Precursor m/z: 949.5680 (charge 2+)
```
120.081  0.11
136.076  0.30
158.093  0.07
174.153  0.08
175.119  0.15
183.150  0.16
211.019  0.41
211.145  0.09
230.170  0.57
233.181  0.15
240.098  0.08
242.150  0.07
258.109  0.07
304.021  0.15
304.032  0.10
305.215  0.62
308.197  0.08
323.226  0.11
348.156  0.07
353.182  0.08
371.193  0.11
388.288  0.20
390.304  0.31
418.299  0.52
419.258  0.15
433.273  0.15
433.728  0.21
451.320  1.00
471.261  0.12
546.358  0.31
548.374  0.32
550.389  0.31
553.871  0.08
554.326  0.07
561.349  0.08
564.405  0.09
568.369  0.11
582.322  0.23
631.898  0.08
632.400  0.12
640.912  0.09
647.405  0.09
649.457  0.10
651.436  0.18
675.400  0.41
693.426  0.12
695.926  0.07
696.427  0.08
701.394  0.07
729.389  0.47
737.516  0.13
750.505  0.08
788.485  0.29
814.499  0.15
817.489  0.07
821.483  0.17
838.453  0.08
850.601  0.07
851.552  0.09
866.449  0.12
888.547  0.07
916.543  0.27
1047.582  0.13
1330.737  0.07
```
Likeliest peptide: (+304.21)-IQELQMTTVVK(+304.21), 99%
Error: +0.6 ppm; Matched intensity: 42%; Cleavages seen: 10 of 10; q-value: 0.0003; Protein: Threonine synthase-like 2 (Thnsl2, Q5M7T9); Species: Rattus norvegicus; Residues the ladder does not order: none
Interpreted peaks: 451.320 is y1, 550.389 is y2, 649.457 is y3, 750.505 is y4, 851.552 is y5, 418.299 is b1, 546.358 is b2, 675.400 is b3, 788.485 is b4, 916.543 is b5, 1047.582 is b6, 1330.737 is b9-H2O, 390.304 is a1, 647.405 is a3, 888.547 is a5, 353.182 is int QEL-H2O, 371.193 is int QEL, 305.215 is tag ion

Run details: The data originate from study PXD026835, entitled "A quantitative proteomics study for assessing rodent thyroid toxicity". Species: Rattus norvegicus. The sample: strain: Wistar (RjHan:WI), male; material: liver; fraction: 1. Cleavage enzyme: trypsin. For these measurements the instrument was Q Exactive HF and fragmentation was done by HCD.